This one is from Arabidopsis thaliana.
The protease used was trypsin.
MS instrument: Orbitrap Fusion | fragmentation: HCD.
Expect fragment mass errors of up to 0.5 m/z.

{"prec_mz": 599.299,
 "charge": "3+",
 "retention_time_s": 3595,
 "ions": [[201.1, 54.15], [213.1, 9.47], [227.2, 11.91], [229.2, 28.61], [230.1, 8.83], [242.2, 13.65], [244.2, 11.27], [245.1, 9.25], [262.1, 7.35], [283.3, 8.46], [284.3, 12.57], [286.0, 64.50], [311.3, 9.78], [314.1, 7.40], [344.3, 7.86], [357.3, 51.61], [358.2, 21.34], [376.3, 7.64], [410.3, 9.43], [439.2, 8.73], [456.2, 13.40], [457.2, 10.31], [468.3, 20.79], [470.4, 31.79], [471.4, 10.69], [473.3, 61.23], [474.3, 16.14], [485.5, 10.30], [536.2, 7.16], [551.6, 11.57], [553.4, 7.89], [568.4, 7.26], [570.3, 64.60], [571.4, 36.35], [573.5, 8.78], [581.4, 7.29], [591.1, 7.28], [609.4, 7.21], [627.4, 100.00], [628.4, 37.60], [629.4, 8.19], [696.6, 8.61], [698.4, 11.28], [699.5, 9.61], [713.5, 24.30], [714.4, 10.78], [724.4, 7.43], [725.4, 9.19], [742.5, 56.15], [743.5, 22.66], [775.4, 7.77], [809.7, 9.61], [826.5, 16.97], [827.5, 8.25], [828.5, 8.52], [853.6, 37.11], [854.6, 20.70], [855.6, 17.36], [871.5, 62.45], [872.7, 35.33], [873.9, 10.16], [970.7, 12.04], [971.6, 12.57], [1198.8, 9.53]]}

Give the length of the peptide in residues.
The peptide is 16 residues long.

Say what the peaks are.
262.1  y2 +SR
376.3  y3 +N
473.3  y4 +P
570.3  y5 +P
286.0  y5(2+)
627.4  y6 +G
742.5  y7 +D
871.5  y8 +E
1198.8  y11 +DLV
229.2  b2 +DL
357.3  b3 +Q
470.4  b4 +L
713.5  b6 +QD
826.5  b7 +L
244.2  y2-H2O
553.4  y5-NH3
609.4  y6-H2O
724.4  y7-H2O
725.4  y7-NH3
775.4  y14-H2O(2+)
581.4  b5-NH3
201.1  a2
471.4  b4 13C
474.3  y4 13C
628.4  y6 13C
714.4  b6 13C
743.5  y7 13C
827.5  b7 13C
872.7  y8 13C

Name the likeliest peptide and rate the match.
{"DLQLQDLVEDGPPNSR": 0.99}

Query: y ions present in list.
y2, y3, y4, y5, y6, y7, y8 and y11.

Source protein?
Large ribosomal RNA subunit accumulation protein YCED homolog 2, chloroplastic (At3g19800, Q9C5M1), residues 80 to 95.